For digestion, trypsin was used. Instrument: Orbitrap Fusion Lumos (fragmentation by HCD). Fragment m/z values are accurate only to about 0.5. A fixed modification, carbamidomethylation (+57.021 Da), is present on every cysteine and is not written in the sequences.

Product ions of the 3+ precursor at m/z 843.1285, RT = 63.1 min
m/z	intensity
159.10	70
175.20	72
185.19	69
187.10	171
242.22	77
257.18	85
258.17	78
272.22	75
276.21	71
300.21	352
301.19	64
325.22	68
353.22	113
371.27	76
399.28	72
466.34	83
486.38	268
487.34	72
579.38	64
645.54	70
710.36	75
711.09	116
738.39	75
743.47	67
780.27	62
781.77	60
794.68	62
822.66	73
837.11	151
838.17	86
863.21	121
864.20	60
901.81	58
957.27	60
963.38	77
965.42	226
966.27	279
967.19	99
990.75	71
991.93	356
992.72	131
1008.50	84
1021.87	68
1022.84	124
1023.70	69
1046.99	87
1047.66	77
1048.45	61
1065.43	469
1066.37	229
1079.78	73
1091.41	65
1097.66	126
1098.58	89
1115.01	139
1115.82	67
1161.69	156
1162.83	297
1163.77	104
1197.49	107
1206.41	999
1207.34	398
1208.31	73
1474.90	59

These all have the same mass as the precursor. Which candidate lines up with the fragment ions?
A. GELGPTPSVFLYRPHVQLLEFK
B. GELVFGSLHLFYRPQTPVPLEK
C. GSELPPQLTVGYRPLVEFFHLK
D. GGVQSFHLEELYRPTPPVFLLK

Best fit: B

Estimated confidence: 0.99
What each peak is:
- y18++, 1065.43
- y17++, 991.93
- b3, 300.21
- y4, 486.38
- b2, 187.10
- precursor-H2O+++, 837.11
- y19++, 1115.01
- y14++, 863.21
- y9, 1008.50
- a3, 272.22
- y4 isotope, 487.34
- b4, 399.28
- y9-H2O, 990.75
- y2, 276.21
- a2, 159.10
- b18++, 1021.87
- y12, 1474.90